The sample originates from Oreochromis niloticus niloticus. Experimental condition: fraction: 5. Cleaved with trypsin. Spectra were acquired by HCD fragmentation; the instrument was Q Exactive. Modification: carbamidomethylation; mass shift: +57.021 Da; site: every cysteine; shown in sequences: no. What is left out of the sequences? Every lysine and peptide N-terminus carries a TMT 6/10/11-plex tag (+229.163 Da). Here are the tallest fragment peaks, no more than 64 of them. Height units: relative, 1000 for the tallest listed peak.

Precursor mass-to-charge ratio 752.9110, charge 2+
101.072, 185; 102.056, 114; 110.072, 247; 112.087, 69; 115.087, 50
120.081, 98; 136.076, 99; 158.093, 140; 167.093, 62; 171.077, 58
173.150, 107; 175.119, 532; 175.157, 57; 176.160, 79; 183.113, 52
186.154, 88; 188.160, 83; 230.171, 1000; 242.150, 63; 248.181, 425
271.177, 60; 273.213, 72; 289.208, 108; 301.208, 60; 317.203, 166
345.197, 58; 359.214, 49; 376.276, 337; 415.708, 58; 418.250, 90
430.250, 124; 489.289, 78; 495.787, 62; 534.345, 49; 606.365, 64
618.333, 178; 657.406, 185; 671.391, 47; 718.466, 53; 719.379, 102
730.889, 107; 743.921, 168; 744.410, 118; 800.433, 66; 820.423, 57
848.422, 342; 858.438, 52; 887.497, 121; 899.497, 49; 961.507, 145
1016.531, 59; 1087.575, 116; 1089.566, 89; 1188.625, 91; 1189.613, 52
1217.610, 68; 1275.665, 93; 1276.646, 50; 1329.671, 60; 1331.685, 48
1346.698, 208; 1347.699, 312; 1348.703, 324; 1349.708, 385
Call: STAETELQQLR
How sure: 99%
Molecular formula: C60[13C]4H110N17[15N]O23; Calculated mass: 1503.8096 Da; Neutral mass: 1503.807 Da; Stretches of unproven order: Q9-L10
Fragment assignments:
175.119,y1
657.406,y5
887.497,y7
1016.531,y8
1087.575,y9
1188.625,y10
317.203,b1
418.250,b2
489.289,b3
618.333,b4
719.379,b5
848.422,b6
961.507,b7
1089.566,b8
158.093,y1-NH3
271.177,y2-NH3
289.208,a1
820.423,a6
101.072,imm. Q
102.056,imm. E
112.087,imm. R-NH3
230.171,tag ion